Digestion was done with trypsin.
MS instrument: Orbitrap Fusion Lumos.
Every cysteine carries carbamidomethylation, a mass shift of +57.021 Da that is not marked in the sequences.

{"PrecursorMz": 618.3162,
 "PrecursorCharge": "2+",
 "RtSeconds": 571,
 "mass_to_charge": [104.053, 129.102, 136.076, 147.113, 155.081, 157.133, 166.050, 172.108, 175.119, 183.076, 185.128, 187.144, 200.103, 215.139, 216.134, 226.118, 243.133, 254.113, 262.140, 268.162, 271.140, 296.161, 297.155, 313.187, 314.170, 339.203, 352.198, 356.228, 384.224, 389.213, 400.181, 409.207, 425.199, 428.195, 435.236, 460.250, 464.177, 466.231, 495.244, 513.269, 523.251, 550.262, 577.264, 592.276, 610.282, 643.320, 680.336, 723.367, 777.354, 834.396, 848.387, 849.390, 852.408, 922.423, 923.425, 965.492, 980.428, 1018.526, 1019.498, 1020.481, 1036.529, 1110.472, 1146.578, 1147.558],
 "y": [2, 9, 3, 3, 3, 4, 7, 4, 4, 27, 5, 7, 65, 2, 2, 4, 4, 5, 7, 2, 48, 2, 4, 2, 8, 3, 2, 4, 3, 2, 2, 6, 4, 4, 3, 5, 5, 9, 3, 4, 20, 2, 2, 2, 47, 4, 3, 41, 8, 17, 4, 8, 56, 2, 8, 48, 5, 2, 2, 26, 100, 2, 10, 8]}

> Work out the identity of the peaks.
* 147.11 = y1 +K
* 262.14 = y2 +D
* 409.21 = y3 +F
* 466.23 = y4 +G
* 523.25 = y5 +G
* 610.28 = y6 +S
* 723.37 = y7 +I
* 852.41 = y8 +E
* 965.49 = y9 +L
* 1036.53 = y10 +A
* 200.10 = b2 +AQ
* 271.14 = b3 +A
* 384.22 = b4 +L
* 513.27 = b5 +E
* 129.10 = y1-18
* 592.28 = y6-18
* 834.40 = y8-18
* 1018.53 = y10-18
* 1019.50 = y10-17
* 1146.58 = y11-18
* 1147.56 = y11-17
* 183.08 = b2-17
* 254.11 = b3-17
* 172.11 = a2
* 356.23 = a4
* 157.13 = internal AL-28
* 185.13 = internal AL
* 215.14 = internal LE-28
* 243.13 = internal LE
* 296.16 = internal ALE-18
* 313.19 = internal QAL
* 314.17 = internal ALE

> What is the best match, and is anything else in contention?
AQALEISGGFDK [firm]

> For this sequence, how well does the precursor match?
The mass error is -1.2 ppm, as the calculated m/z is 618.3170.

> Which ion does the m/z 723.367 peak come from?
m/z 723.367 is identified as y7, representing the last 7 residues (ISGGFDK), charge 1+.

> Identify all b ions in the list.
b2, b3, b4 and b5.